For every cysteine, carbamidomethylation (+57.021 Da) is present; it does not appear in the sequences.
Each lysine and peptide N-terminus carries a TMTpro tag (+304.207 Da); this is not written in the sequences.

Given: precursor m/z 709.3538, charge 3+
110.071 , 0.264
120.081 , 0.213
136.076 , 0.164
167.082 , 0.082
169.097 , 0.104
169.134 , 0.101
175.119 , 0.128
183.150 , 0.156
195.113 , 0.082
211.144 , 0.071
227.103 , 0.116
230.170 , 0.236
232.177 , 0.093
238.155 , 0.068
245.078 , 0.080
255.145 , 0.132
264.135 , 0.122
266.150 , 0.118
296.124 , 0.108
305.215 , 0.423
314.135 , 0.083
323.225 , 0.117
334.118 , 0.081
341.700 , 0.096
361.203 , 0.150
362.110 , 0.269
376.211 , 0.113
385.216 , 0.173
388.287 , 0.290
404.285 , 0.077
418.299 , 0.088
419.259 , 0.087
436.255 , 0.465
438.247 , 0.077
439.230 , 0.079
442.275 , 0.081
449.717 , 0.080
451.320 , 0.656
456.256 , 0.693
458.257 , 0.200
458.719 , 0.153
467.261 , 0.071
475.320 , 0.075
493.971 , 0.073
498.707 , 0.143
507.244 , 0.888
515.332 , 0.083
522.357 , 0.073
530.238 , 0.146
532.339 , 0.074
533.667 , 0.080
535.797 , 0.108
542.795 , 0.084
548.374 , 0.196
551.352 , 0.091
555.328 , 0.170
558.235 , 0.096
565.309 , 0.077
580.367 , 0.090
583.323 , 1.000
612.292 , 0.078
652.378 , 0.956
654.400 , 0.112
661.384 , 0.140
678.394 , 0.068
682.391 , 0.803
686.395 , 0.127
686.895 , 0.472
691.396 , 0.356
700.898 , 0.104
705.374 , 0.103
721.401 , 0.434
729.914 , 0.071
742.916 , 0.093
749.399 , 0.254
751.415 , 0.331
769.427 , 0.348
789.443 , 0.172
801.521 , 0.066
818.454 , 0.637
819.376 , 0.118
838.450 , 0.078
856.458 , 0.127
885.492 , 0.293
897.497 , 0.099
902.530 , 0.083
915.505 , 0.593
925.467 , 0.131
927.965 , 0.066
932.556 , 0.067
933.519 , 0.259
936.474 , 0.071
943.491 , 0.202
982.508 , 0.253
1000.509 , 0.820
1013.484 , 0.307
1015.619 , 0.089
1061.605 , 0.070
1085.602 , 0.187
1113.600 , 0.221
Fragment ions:
* 120.08 = imm. F
* 175.12 = y(1)
* 183.15 = internal LP-CO
* 195.11 = internal PP
* 211.14 = internal LP
* 255.15 = y(2)-NH3
* 305.22 = whole tag
* 361.20 = y(7)-H3PO4^2+
* 362.11 = internal PPS[+79.9663]
* 436.26 = b(1)
* 438.25 = y(4)-H2O
* 439.23 = y(4)-NH3
* 449.72 = y(8)-H2O^2+
* 456.26 = y(4)
* 458.26 = y(9)-H3PO4^2+
* 458.72 = y(8)^2+
* 507.24 = y(9)^2+
* 555.33 = y(5)
* 558.24 = internal PPS[+79.9663]PV
* 565.31 = b(2)-H2O
* 583.32 = b(2)
* 652.38 = y(6)
* 654.40 = a(3)
* 682.39 = b(3)
* 721.40 = y(7)-H3PO4
* 751.42 = b(4)-H2O
* 769.43 = b(4)
* 818.45 = y(8)-H3PO4
* 819.38 = y(7)
* 838.45 = b(5)-H2O
* 856.46 = b(5)
* 915.51 = y(9)-H3PO4
* 943.49 = b(6)
* 982.51 = b(7)-H2O
* 1000.51 = b(7)
* 1013.48 = y(9)
* 1085.60 = y(11)-H3PO4
* 1113.60 = b(8)
Call: MFVSSSGLPPS[+79.9663]PVPSPR
Confidence: 0.90
Mods: phosphorylation on S11; Theoretical neutral mass: 2125.0604 Da; Mass error: -9.8 ppm; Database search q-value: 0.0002; From protein: PABIR family member 2 (PABIR2, Q7Z309); Position in protein: 127-143; Species: Homo sapiens; Neutral mass: 2125.040 Da

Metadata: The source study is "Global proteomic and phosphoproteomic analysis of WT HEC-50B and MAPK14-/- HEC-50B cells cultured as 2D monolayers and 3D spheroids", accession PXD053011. Sampled organism(s): Homo sapiens. Sample conditions: strain: HEC-50B; material: cells; time: 12 days culture; extract: phosphopeptides (Fe-NTA enrichment); mixed conditions: wild type and MAPK14 knockout, 2D monolayer and 3D spheroid; fraction: 4. The proteins underwent trypsin digestion. Instrument: Orbitrap Exploris 480; fragmentation: HCD.